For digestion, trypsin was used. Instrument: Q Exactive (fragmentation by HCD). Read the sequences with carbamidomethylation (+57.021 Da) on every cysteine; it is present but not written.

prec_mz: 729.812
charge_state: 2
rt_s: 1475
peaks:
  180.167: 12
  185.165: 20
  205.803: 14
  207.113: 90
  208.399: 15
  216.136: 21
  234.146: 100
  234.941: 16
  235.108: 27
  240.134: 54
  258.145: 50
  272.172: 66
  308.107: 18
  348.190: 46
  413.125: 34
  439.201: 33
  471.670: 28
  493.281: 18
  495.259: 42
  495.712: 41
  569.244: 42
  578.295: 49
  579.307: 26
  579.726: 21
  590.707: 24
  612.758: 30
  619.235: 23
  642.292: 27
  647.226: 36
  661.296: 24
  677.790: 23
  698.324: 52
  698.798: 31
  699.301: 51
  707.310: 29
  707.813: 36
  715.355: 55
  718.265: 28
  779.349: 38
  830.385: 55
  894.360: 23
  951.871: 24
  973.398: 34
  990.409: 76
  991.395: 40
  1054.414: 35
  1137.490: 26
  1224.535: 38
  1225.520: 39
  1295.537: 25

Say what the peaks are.
234.15: y2+; 348.19: y3+; 495.26: y4+; 642.29: y5+; 779.35: y6+; 894.36: y7+; 1054.41: y8+; 258.15: b3+; 216.14: y2-H2O+; 578.30: y5-CH4SO+; 715.36: y6-CH4SO+; 830.39: y7-CH4SO+; 990.41: y8-CH4SO+; 240.13: b3-H2O+; 413.13: int(CDH)

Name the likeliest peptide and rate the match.
VASFCDHM[+15.9949]FNSK [firm, 99%]